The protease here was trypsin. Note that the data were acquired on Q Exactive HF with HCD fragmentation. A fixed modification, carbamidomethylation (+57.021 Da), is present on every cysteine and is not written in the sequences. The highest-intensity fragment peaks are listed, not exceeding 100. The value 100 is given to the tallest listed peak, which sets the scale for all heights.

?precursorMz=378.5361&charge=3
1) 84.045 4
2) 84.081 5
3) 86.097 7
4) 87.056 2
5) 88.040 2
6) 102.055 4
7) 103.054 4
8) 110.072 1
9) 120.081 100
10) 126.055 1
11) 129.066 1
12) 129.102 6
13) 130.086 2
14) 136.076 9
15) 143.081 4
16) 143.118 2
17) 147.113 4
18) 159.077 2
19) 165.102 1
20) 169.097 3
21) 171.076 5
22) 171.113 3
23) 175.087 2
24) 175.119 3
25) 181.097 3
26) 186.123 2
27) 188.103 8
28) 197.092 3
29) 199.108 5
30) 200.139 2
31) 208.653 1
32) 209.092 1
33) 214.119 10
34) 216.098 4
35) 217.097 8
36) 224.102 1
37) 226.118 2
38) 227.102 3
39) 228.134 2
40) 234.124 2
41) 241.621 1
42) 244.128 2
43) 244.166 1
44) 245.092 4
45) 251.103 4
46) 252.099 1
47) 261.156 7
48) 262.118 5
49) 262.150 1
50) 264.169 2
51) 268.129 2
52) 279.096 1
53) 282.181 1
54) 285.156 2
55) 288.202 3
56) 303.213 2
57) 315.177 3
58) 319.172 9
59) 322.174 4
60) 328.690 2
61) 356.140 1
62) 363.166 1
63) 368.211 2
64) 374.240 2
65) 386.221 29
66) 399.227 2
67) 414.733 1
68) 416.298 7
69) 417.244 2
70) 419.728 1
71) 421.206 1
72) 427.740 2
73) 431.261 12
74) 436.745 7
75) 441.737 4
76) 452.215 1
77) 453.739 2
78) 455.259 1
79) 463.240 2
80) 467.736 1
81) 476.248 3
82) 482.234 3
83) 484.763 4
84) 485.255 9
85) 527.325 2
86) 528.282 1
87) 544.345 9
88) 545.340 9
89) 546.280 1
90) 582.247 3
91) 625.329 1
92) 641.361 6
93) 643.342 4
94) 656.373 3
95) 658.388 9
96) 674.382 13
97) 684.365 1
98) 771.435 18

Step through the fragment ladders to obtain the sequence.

The precursor at m/z 378.5361 with charge 3+ has a neutral mass of 1132.586 Da.

y ladder (C-terminus first), start = water + proton (19.018):
y1 147.113: +128.095 = K
y2 303.213: +156.100 = R
y3 416.298: +113.085 = L/I
y4 545.340: +129.042 = E
y5 674.382: +129.042 = E
y6 771.435: +97.053 = P
MH+ exceeds the last y ion by 362.16, corresponding to a stretch of undetermined residues

The b series is read from the N-terminus and starts from a proton (1.007):
b2 262.118: +261.111 = a gap that fits F + N (order open)
b3 363.166: +101.048 = T

Result: <261.111>TPEELRK, incomplete where a mass is shown. Leu and Ile weigh the same, so both are written L.

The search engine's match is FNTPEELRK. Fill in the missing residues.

261.111 Da is FN, whose residues add up to 261.111.
The peptide's calculated mass is 1132.588 Da.

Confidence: 0.99
Ion assignments:
F immonium: 120.081
y6++: 386.221
y6: 771.435
y5: 674.382
y8-NH3++: 485.255
y4: 545.340
int(NT-CO): 188.103
L/I immonium: 86.097
y7++: 436.745
y3: 416.298
y1-H2O: 129.102
K-NH3 immonium: 84.081
b2: 262.118
int(TP): 199.108
y1: 147.113
y8-H2O++: 484.763
int(NT): 216.098
E immonium: 102.055
b2-NH3: 245.092
E-H2O immonium: 84.045
int(TP-CO): 171.113
int(PE): 227.102
y5-H2O: 656.373
int(TP-H2O): 181.097
y7-H2O++: 427.740
y1-NH3: 130.086
y4-H2O++: 264.169
y5-H2O++: 328.690
y2: 303.213
y3-NH3++: 200.139
y4-H2O: 527.325
N immonium: 87.056
a2: 234.124
y3++: 208.653
int(PE-H2O): 209.092
int(PEELR): 625.329
b3: 363.166
Further peaks fit a co-eluting peptide: VNIGINK (2+, m/z 379.23): b2 214.119, y2 261.156, y3 374.240, y4 431.261, y5 544.345, y6 658.388